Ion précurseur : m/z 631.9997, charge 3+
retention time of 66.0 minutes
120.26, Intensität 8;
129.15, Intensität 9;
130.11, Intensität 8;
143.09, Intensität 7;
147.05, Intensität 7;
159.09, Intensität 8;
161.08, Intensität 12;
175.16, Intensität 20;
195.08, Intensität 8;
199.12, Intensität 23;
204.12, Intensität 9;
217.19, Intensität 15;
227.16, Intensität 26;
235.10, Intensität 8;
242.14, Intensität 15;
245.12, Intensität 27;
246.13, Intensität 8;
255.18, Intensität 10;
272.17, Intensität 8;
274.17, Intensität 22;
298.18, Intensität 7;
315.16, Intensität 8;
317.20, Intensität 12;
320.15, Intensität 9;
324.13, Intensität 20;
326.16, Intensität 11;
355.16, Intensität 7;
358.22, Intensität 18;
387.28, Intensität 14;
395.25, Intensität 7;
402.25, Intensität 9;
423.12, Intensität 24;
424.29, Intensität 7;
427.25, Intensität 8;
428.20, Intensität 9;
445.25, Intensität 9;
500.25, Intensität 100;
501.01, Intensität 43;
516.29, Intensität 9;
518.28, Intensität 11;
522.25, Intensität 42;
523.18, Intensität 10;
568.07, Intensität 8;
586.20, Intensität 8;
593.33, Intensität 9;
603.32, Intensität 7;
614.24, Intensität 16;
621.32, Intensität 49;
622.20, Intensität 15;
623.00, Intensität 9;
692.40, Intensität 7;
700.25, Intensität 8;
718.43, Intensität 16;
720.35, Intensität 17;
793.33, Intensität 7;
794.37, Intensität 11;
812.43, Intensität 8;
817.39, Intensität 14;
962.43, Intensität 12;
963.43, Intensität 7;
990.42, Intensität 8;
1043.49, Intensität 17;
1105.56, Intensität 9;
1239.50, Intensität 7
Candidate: GHEVVVVMPEVSWQLGK (99%)
Modified residues: none
Chemical formula: C86H136N22O24S
Calculated monoisotopic mass: 1892.9819 Da
Precursor mass error: -2.4 ppm
Explained intensity: 35%
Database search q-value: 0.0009
Protein's organism: Homo sapiens
Measured neutral mass: 1892.977 Da
Interpreted peaks:
129.15  y1-H2O
147.05  y1
159.09  imm W
195.08  b2
204.12  y2
317.20  y3
324.13  b3
395.25  a4
423.12  b4
424.29  b4 13C
427.25  y4-H2O
428.20  y4-NH3
445.25  y4
522.25  b5 or y9(2+)
593.33  a6
603.32  b6-H2O
621.32  b6
622.20  b6 13C
692.40  a7
718.43  y6
720.35  b7
817.39  y7
1043.49  y9

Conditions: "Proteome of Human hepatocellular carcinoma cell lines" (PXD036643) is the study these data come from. The biological material was derived from Homo sapiens. Sample conditions: run type: fraction series; strain: HCCLM3; material: cultured cells; health: hepatocellular carcinoma; medium: DMEM with 10% fetal bovine serum; extract: whole-cell lysate tryptic peptides, high-pH reversed-phase fractionated; fraction: 6. Cleaved with trypsin. Which instrument and fragmentation? Q Exactive HF and HCD. Expect fragment mass errors of up to 0.5 m/z.